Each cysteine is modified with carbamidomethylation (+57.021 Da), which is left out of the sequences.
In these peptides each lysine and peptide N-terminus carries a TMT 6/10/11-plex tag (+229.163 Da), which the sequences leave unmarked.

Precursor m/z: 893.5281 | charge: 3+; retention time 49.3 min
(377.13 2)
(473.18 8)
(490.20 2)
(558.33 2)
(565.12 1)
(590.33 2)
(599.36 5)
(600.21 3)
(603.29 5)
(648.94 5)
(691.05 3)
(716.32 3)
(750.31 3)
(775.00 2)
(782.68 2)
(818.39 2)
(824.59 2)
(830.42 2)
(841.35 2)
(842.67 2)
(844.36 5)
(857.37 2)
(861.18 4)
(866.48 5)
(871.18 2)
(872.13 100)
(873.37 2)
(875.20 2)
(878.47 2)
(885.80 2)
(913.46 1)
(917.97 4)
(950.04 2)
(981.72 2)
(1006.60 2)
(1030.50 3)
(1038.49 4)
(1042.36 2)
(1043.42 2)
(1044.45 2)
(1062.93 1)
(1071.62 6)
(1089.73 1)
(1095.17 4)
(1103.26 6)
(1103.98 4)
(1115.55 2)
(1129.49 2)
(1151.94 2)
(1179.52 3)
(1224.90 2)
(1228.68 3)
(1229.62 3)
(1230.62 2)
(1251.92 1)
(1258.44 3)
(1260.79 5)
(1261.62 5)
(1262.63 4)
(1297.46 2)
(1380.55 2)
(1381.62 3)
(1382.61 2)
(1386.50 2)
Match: FLILQGEVEQIAM[Oxidation]MKPK 50%; or FLILQGEVEQIAMM[Oxidation]KPK 50%
Too few site-determining ions to place the modification firmly.
Source protein: Structural maintenance of chromosomes protein 4 (SMC4, Q9NTJ3)
Residues: 225-241
Protein's organism: Homo sapiens
Observed mass: 2677.562 Da
Ion assignments for the first candidate: 473.18 y2 +PK, 1179.52 y6, 917.97 y12 2+, 1038.49 y14 2+ +LQ, 490.20 b2 +FL, 603.29 b3 +I, 716.32 b4 +L, 844.36 b5 +Q, 1030.50 b7 +GE, 1129.49 b8 +V, 1258.44 b9 +E, 750.31 b11 2+ +QI

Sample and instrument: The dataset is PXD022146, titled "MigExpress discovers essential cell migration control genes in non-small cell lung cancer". Sample species: Homo sapiens. Recorded for this sample: material: cultured cells (cell lysate); medium: RPMI with 10% FBS. The digesting enzyme was trypsin. The instrument in this experiment was Orbitrap Fusion Lumos; ions were fragmented by CID. Fragment tolerance: 0.5 m/z.